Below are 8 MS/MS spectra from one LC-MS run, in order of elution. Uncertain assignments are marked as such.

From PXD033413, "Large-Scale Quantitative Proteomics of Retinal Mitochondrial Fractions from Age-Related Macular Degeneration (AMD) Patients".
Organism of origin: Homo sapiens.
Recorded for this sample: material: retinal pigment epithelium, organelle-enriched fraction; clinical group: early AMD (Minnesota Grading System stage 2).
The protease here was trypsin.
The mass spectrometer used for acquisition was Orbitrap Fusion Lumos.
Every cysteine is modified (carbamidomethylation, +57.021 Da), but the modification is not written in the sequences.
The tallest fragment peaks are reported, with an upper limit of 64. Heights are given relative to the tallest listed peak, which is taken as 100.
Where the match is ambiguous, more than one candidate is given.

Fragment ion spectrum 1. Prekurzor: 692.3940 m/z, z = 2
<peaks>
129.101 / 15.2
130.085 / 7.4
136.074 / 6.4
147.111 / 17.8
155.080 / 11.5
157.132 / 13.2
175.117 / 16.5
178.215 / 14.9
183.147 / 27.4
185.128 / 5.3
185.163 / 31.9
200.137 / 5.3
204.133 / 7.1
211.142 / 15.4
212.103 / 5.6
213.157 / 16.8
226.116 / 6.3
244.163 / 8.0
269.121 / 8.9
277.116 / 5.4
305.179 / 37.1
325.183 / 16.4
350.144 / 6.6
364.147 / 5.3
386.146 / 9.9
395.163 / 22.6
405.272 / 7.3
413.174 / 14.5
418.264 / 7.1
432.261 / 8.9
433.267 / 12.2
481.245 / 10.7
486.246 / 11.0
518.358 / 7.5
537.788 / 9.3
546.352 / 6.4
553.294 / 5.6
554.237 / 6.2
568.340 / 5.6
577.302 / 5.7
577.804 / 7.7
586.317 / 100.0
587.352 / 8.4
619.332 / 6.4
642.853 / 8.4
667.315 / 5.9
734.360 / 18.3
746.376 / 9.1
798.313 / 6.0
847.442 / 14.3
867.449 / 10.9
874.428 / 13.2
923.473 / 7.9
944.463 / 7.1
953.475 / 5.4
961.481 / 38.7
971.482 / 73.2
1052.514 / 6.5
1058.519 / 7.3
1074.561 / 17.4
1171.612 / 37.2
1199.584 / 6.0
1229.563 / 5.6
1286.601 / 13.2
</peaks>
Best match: VLPLNIDKADTGK
Reliability: high
Bond coverage: 10 of 12
Peaks accounted for: {"129.101": "y1-18", "130.085": "y1-17", "147.111": "y1", "183.147": "internal LP-28", "185.163": "a2", "200.137": "internal KA", "204.133": "y2", "211.142": "internal LP", "213.157": "b2", "305.179": "y3", "325.183": "internal PLN", "481.245": "y9(2+)", "537.788": "y10(2+)", "553.294": "internal PLNID", "577.302": "y11-18(2+)", "577.804": "y11-17(2+)", "586.317": "y11(2+)", "619.332": "y6", "642.853": "y12(2+)", "734.360": "y7", "847.442": "y8", "944.463": "y9-17", "961.481": "y9", "1074.561": "y10", "1171.612": "y11"}

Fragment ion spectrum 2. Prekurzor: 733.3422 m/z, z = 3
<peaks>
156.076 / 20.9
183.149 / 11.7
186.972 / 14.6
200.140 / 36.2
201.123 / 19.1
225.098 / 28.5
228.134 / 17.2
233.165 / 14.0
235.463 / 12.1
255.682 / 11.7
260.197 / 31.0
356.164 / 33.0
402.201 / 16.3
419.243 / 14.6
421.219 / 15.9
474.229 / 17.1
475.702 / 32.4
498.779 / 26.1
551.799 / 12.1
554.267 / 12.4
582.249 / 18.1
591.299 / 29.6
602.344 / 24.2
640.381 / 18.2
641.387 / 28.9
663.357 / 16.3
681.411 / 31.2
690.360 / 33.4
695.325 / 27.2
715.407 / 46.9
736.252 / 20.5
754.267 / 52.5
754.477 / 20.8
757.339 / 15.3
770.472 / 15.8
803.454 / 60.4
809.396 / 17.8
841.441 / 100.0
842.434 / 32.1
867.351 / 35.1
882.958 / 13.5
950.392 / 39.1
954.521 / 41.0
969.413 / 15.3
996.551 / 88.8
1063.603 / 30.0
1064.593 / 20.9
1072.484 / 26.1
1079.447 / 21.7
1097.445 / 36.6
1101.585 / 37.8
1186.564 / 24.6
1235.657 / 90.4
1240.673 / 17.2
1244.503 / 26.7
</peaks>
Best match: N(+0.98)HQEEDLTEFLCANHVLK
Reliability: fairly high
Bond coverage: 7 of 17
Peaks accounted for: {"225.098": "a2", "260.197": "y2", "421.219": "y7(2+)", "475.702": "b8-18(2+)", "681.411": "y6", "736.252": "b6-18", "754.267": "b6", "841.441": "y7", "867.351": "b7", "950.392": "b8-18", "954.521": "y8", "1079.447": "b9-18", "1097.445": "b9", "1101.585": "y9", "1244.503": "b10"}

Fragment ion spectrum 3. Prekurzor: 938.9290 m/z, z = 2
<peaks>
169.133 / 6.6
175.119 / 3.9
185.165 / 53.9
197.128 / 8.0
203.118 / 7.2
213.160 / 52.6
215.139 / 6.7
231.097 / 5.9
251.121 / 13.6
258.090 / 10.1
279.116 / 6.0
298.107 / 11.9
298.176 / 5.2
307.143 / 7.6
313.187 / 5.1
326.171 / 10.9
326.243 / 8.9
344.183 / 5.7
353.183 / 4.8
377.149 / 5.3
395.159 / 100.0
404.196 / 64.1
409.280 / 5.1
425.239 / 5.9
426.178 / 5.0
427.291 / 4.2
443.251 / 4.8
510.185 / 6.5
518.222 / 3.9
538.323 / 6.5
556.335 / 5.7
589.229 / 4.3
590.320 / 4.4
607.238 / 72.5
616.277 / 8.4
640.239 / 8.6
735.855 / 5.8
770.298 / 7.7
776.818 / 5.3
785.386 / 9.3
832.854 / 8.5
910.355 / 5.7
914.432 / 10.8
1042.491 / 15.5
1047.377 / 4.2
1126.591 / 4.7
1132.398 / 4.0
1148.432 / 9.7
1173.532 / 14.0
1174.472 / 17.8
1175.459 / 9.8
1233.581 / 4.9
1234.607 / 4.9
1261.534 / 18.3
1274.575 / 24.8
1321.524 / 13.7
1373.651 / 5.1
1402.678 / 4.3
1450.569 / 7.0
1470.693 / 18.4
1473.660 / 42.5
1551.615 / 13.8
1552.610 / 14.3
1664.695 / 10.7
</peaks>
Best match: IVITEFGTCAFPDPCK plus a sodium ion in place of a proton (+21.982 Da), site not determined
Reliability: low
Peaks accounted for: {"185.165": "a2", "213.160": "b2", "307.143": "y2", "326.171": "internal ITE-18", "326.243": "b3", "344.183": "internal ITE", "404.196": "y3", "409.280": "b4-18", "427.291": "b4", "443.251": "internal VITE", "538.323": "b5-18", "556.335": "b5", "832.854": "y14(2+)", "1174.472": "y10", "1321.524": "y11", "1450.569": "y12", "1473.660": "b13", "1551.615": "y13", "1552.610": "y13 13C", "1664.695": "y14"}

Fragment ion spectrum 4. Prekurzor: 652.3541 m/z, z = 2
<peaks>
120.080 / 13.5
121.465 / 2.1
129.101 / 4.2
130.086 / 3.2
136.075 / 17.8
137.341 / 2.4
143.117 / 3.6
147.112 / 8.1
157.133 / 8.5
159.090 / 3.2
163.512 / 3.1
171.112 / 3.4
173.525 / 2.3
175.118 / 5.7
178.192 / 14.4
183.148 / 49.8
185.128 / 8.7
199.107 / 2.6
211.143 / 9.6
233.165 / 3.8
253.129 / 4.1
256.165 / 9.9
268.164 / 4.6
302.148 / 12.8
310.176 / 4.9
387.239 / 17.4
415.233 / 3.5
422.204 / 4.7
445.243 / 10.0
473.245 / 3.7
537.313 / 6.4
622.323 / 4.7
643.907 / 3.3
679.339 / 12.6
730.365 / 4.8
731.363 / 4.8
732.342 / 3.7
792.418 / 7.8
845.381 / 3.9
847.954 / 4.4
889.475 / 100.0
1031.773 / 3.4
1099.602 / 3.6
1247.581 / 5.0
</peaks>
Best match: FGPIPLGSLGW(+31.99)K
Reliability: fairly high
Bond coverage: 8 of 11
Peaks accounted for: {"120.080": "imm. F", "129.101": "y1-18", "130.086": "y1-17", "143.117": "internal LG-28", "147.112": "y1", "159.090": "imm. W", "171.112": "internal LG", "183.148": "internal PI-28", "211.143": "internal PI", "268.164": "internal GPI", "302.148": "b3", "387.239": "a4", "415.233": "b4", "422.204": "y3", "445.243": "y8(2+)", "622.323": "y5", "679.339": "y6", "792.418": "y7", "889.475": "y8", "1099.602": "y10"}

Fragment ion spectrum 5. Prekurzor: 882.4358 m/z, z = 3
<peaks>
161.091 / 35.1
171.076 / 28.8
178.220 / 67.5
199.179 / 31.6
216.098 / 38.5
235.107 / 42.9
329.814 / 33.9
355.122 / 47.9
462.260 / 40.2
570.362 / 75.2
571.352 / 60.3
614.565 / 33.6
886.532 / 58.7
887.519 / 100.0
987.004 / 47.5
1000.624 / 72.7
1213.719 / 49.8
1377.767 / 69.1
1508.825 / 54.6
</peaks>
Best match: TSQENISFETMYDVLSTKPVLN(+0.98)K
Reliability: medium
Peaks accounted for: {"161.091": "a2", "171.076": "b2-18", "216.098": "internal SQ", "571.352": "y5", "887.519": "y8", "987.004": "y17(2+)", "1000.624": "y9", "1377.767": "y12", "1508.825": "y13"}

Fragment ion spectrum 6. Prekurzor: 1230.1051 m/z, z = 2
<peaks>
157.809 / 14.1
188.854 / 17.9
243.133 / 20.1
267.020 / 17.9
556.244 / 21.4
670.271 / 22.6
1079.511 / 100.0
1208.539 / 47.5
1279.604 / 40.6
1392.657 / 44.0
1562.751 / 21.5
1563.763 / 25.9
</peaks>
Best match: LEVPTDGNAGLLAEPQIAMFCGR
Reliability: fairly high
Bond coverage: 7 of 22
Peaks accounted for: {"243.133": "b2", "670.271": "y5", "1079.511": "y9", "1208.539": "y10", "1279.604": "y11", "1392.657": "y12", "1562.751": "y14", "1563.763": "y14 13C"}

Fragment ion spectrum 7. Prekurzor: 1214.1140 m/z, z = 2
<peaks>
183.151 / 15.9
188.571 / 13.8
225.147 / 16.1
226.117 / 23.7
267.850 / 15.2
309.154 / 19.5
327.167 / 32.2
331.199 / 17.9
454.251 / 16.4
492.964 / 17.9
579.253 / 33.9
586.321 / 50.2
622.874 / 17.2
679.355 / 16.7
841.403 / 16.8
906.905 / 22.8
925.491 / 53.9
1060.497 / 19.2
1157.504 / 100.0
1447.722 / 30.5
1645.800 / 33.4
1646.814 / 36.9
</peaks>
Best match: SAPQTPLSPTPMFFPLEPSAPSK
Reliability: low
Peaks accounted for: {"309.154": "internal PQT-18", "327.167": "internal PQT", "331.199": "y3", "586.321": "y6", "925.491": "y9", "1447.722": "y13", "1645.800": "y15", "1646.814": "y15 13C"}

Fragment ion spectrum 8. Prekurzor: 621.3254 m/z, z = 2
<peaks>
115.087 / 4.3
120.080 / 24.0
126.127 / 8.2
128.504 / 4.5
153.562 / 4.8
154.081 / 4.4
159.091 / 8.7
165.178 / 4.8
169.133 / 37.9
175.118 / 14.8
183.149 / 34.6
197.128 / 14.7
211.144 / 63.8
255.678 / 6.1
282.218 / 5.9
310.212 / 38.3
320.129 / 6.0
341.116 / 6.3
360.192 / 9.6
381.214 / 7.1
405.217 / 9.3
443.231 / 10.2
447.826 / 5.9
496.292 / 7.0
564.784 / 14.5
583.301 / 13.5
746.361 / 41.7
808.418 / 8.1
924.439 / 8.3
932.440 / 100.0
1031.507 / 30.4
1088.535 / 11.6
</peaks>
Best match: LPVVCWKN(-17.03)SR
Reliability: very low
Peaks accounted for: {"159.091": "imm. W", "169.133": "internal PV-28", "175.118": "y1", "183.149": "a2", "197.128": "internal PV", "211.144": "b2", "282.218": "a3", "310.212": "b3", "564.784": "y9(2+)", "932.440": "y7", "1031.507": "y8"}